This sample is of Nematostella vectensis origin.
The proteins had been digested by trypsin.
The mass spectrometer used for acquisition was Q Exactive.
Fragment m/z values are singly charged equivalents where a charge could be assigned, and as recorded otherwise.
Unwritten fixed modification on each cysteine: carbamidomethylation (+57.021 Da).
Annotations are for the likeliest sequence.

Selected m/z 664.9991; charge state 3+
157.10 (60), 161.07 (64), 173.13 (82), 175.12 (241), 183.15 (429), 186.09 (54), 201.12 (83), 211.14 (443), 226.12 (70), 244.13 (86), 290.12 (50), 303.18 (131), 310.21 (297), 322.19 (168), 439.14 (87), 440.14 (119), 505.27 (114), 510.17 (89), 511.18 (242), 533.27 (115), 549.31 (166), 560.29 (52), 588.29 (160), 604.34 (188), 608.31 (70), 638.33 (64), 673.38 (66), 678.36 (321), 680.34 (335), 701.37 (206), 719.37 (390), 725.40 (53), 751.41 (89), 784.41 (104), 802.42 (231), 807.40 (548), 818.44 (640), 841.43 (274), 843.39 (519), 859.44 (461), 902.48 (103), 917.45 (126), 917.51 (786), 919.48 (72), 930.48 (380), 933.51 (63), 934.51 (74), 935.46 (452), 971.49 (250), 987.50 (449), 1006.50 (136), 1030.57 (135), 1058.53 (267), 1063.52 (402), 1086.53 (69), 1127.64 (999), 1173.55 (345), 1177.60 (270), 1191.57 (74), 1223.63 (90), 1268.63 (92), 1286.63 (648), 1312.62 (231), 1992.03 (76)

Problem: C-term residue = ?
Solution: The residue is arginine (R).

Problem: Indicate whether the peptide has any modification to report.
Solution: No.

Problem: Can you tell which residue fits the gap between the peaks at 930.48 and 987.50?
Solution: The two peaks differ by 57.02; this matches glycine (G), residue mass 57.02.

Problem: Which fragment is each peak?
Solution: 175.12 y1 +R, 322.19 y2 +F, 549.31 y4 +NL, 678.36 y5 +E, 807.40 y6 +E, 935.46 y7 +Q, 1006.50 y8 +A, 1063.52 y9 +G, 1191.57 y11 +GA, 588.29 b6, 701.37 b7 +L, 802.42 b8 +T, 859.44 b9 +G, 930.48 b10 +A, 987.50 b11 +G, 1058.53 b12 +A, 917.45 y7-18, 784.41 b8-18, 841.43 b9-18, 560.29 a6, 673.38 a7, 902.48 a10, 186.09 int. GAG

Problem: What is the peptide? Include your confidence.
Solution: RPGGGYLTGAGAQEENLFR - secure

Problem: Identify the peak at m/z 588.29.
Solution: The ion b6 gives the peak at m/z 588.29; it corresponds to the first 6 residues (RPGGGY), charge 1+.

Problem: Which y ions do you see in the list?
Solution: y1, y2, y4, y5, y6, y7, y8, y9 and y11.

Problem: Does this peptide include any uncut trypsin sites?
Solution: No missed cleavages.